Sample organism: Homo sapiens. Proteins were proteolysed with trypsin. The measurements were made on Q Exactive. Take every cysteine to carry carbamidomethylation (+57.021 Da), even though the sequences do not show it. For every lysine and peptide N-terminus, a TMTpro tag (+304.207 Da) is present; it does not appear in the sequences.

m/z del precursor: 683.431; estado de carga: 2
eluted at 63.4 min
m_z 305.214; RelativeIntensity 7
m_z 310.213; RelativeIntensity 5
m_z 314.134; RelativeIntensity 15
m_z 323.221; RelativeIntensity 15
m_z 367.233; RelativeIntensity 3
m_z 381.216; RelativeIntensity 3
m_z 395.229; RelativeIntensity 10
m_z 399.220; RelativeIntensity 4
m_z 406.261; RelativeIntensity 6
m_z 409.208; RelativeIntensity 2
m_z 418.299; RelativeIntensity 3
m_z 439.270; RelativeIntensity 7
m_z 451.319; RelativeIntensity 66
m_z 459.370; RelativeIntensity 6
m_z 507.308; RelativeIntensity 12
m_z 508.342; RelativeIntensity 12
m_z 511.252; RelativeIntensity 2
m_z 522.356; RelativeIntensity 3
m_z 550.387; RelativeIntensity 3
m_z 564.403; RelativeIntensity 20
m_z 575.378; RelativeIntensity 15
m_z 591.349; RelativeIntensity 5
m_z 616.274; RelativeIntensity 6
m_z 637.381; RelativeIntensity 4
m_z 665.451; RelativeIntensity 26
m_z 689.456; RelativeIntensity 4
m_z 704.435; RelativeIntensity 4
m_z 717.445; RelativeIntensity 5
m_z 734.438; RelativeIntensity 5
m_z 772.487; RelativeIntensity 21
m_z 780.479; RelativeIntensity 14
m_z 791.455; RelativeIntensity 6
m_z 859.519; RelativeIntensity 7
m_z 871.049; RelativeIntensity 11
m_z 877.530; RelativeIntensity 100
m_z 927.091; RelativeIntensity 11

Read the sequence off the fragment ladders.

The precursor's neutral mass is 1364.847 Da, given m/z 683.431 and charge 2+.

y-ion ladder, read starting at the C-terminus, from H2O plus a proton (19.018):
y1 451.319: +432.301 = K(+304.21)
y2 564.403: +113.084 = L/I
y3 665.451: +101.048 = T
y4 780.479: +115.028 = D
y5 877.530: +97.051 = P
Difference between MH+ and the last y ion: 488.32 = a gap that fits A + L/I, after taking off the terminal +304.21 (order open)

Sequence with mass gaps: (488.32 Da)PDTLK. Any L could be I.

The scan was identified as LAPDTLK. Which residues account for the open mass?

The gap of 488.32 is [+304.2071]-LA, calculated 488.328.
The whole peptide comes to 1364.852 Da, against 1364.847 measured.

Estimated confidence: 99%
Peak annotations:
| m/z | ion |
|---|---|
| 305.214 | intact tag |
| 314.134 | PDT internal |
| 418.299 | b1 |
| 439.270 | y5^2+ |
| 451.319 | y1 |
| 564.403 | y2 |
| 665.451 | y3 |
| 780.479 | y4 |
| 859.519 | y5-H2O |
| 877.530 | y5 |